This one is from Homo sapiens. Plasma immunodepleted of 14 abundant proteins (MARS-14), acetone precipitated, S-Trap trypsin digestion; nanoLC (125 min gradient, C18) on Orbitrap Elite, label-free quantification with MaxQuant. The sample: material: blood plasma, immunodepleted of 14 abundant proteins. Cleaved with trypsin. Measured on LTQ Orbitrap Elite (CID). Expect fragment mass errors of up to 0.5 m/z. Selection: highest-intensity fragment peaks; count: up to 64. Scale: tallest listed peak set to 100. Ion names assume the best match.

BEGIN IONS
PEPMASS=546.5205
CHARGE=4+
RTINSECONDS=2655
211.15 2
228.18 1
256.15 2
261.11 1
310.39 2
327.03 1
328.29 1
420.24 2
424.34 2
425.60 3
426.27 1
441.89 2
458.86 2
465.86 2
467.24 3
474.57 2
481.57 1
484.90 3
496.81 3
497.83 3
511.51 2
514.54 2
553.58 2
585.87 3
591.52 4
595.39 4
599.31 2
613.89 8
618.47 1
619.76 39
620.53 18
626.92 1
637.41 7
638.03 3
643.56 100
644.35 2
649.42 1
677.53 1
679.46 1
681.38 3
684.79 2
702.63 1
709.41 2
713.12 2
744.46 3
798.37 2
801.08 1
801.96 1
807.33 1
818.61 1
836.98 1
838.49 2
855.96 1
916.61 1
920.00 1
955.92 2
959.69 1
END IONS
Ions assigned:
  497.83 b9(2+)
  595.39 y10(2+)
  619.76 b11(2+)
  643.56 y11(2+)
  744.46 y6-NH3
Peptide: FDTFSSLVPEDSPHVGHRR
Estimated probability: 90%
Theoretical neutral mass: 2182.0556 Da
Precursor error: -1.2 ppm
Intensity explained: 55%
Stretches of unproven order: F1-V8, E10-D11, S12-R19